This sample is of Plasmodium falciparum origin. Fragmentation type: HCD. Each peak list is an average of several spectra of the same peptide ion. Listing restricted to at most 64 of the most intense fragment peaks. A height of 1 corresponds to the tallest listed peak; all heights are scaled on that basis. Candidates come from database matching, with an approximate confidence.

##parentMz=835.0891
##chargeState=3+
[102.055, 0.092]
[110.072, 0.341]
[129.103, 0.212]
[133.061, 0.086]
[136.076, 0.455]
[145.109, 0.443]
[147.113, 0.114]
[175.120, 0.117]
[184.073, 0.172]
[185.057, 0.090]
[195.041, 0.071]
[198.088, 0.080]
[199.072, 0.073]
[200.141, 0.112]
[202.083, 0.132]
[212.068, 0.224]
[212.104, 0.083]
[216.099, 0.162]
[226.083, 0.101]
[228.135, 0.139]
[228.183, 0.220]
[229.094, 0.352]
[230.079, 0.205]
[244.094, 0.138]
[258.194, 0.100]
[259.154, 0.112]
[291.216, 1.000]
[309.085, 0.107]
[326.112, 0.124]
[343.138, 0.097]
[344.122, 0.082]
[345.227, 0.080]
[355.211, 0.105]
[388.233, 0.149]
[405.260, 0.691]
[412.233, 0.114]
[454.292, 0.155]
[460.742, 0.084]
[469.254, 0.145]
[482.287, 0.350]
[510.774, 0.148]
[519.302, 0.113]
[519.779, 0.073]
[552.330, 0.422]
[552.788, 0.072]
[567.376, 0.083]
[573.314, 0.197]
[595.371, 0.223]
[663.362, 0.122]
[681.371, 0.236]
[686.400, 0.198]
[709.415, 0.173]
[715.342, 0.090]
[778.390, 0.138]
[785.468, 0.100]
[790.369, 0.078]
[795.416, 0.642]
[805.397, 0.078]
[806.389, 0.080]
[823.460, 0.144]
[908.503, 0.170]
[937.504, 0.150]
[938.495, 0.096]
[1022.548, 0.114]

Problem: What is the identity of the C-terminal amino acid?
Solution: K, that is, lysine.

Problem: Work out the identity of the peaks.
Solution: 291.216 = y1 +K(+144.10), 405.260 = y2 +N, 552.330 = y3 +F, 681.371 = y4 +E, 795.416 = y5 +N, 908.503 = y6 +I, 1022.548 = y7 +N, 258.194 = b1 +(+144.10)-L, 345.227 = b2 +S, 482.287 = b3 +H, 595.371 = b4 +L, 709.415 = b5 +N, 355.211 = b5^2, 823.460 = b6 +N, 412.233 = b6^2, 937.504 = b7 +N, 469.254 = b7^2, 519.779 = b8^2 +T, 388.233 = y2-NH3, 663.362 = y4-H2O, 778.390 = y5-NH3, 460.742 = b7-NH3^2, 510.774 = b8-H2O^2, 454.292 = a3, 567.376 = a4, 198.088 = int(NT-H2O), 200.141 = int(LN-CO), 216.099 = int(NT), 226.083 = int(NE-H2O), 228.135 = int(LN), 229.094 = int(NN), 244.094 = int(NE), 343.138 = int(NNN), 102.055 = immonium E, 110.072 = immonium H, 145.109 = intact tag, 938.495 = b7+i

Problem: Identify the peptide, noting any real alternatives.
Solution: {"(+144.10)-LSHLNNNTTNNNNINEFNK(+144.10)": "very high"}